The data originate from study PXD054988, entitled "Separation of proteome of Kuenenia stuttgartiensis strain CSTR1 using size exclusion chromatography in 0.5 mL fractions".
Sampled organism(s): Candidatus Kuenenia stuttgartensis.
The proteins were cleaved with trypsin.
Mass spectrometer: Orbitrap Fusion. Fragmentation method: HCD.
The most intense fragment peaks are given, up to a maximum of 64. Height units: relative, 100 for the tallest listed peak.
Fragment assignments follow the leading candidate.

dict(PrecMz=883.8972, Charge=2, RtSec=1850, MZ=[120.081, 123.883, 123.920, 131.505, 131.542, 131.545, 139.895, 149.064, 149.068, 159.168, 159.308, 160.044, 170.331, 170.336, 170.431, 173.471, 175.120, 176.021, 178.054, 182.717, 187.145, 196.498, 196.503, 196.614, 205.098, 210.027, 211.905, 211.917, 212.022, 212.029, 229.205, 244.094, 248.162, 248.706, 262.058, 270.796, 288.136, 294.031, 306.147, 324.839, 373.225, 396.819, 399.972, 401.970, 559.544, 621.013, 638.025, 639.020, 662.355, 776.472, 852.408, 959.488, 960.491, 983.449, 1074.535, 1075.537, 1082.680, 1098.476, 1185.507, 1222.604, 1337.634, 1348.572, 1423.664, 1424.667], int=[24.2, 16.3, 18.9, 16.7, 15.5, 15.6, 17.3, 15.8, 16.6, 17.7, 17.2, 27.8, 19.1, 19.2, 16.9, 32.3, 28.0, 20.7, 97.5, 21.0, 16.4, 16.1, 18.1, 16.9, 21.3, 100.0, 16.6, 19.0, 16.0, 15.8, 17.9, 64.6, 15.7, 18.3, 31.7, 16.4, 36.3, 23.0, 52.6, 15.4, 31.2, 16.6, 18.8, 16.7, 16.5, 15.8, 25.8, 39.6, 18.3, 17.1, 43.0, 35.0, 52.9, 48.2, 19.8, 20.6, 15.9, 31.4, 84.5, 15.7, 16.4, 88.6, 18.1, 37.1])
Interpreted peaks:
- imm F, 120.08
- y1, 175.12
- b2, 205.10
- b3-H2O, 288.14
- b3, 306.15
- y7, 852.41
- y8, 983.45
- y9, 1098.48
- y10, 1185.51
- y11, 1348.57
Possible sequences:
* FGTIYSDMGMFQVDR 0.99
Calculated mass: 1765.7804 Da
Precursor error: -0.3 ppm
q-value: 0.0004
Source protein: Hydroxylamine oxidoreductase (hao, Q1PX48)
Residues: 316-330
Taxon: Kuenenia stuttgartiensis
Residues whose order the peaks leave open: F1-G2, G9-D14